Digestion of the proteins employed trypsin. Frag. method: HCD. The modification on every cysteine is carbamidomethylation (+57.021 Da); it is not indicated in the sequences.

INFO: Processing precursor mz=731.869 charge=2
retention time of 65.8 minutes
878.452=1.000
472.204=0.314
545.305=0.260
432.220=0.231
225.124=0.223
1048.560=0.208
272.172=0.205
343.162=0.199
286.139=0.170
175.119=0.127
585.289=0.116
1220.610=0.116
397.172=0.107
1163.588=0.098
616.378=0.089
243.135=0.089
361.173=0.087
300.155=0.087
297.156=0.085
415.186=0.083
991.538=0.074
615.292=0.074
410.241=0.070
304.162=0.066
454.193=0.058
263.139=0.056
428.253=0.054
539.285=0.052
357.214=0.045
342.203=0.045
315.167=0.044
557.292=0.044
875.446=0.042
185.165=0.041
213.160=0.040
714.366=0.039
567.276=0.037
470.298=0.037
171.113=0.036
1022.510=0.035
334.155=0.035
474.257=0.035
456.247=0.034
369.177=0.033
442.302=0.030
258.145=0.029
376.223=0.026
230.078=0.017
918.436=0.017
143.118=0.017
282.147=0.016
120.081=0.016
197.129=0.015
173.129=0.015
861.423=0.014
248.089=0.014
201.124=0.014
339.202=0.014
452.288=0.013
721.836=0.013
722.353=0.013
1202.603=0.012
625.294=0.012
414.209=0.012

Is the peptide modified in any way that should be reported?
Yes, specifically acetylation on the N-terminus.

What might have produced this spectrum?
[Acetyl]-SLGDGIFWIQER [secure]

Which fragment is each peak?
175.119 y1; 304.162 y2; 432.220 y3; 545.305 y4; 878.452 y6; 991.538 y7; 1048.560 y8; 1163.588 y9; 1220.610 y10; 243.135 b2; 300.155 b3; 415.186 b4; 472.204 b5; 585.289 b6; 918.436 b8; 414.209 y3-H2O; 861.423 y6-NH3; 1202.603 y10-H2O; 225.124 b2-H2O; 282.147 b3-H2O; 397.172 b4-H2O; 454.193 b5-H2O; 567.276 b6-H2O; 557.292 a6; 143.118 internal-LG-CO; 171.113 internal-LG; 230.078 internal-GDG; 286.139 internal-LGD; 334.155 internal-FW; 343.162 internal-LGDG; 120.081 immonium F

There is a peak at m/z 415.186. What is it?
The peak at m/z 415.186 is b4: the first 4 residues (SLGD), charge 1+.

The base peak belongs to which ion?
What appears at m/z 878.452 is y6, namely the last 6 residues (FWIQER), charge 1+.

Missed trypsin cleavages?
No missed sites.